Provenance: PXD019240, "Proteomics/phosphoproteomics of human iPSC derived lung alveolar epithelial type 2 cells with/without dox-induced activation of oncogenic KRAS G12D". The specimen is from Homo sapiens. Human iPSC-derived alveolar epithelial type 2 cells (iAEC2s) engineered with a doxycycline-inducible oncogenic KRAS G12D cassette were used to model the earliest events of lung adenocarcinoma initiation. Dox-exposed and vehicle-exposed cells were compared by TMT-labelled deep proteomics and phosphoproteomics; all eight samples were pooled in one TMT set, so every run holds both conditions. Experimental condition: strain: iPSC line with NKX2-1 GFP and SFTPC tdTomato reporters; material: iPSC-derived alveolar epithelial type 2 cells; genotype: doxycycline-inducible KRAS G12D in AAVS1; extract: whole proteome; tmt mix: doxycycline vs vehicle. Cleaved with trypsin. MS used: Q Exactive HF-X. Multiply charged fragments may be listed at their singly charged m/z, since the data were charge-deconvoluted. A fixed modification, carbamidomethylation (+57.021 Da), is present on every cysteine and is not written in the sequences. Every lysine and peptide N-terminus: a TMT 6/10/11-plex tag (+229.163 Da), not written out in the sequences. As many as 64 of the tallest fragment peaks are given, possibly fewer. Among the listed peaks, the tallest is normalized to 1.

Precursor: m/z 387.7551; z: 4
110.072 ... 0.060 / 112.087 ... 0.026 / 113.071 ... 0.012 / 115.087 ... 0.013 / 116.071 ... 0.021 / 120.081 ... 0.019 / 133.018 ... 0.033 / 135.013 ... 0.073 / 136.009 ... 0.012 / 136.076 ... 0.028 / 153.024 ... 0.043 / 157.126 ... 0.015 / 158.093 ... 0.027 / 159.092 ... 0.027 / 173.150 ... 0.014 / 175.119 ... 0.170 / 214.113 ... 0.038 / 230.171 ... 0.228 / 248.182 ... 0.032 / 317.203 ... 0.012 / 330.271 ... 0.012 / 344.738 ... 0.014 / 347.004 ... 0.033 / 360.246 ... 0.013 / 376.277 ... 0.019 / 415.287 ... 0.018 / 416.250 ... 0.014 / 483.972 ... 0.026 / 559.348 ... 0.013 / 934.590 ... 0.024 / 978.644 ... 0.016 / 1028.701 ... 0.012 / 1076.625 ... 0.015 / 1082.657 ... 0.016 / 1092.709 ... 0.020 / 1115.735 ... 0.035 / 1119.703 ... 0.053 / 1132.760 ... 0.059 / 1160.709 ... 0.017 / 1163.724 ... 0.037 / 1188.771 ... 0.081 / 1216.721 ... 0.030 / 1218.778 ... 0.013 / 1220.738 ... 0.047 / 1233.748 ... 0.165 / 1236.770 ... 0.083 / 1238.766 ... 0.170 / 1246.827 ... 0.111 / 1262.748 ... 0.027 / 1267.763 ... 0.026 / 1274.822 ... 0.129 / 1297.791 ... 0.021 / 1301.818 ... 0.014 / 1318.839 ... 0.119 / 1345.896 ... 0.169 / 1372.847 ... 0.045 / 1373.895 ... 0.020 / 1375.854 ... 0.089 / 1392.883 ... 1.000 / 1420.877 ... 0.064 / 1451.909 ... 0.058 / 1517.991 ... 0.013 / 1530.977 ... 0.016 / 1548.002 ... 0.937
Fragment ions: Imm-R-NH3 112.087, y1-NH3 158.093, Imm-W 159.092, y1 175.119, cleaved tag 230.171, y4++ 344.738, b1 416.250, y5-NH3 1028.701, y6-NH3 1115.735, y6 1132.760, a5 1246.827, b5 1274.822, a6 1345.896, b6 1373.895, precursor 1548.002
Ranking: {"WSKGKVR": "90%"}
Modified residues: only the fixed ones
Formula: C63[13C]12H125N16[15N]3O15
Monoisotopic mass: 1546.9916 Da
Precursor mass error: -0.2 ppm
Explained intensity: 41%
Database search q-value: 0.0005
From protein: Small ribosomal subunit protein eS25 (RPS25, P62851)
Protein's organism: Homo sapiens
Neutral mass: 1546.991 Da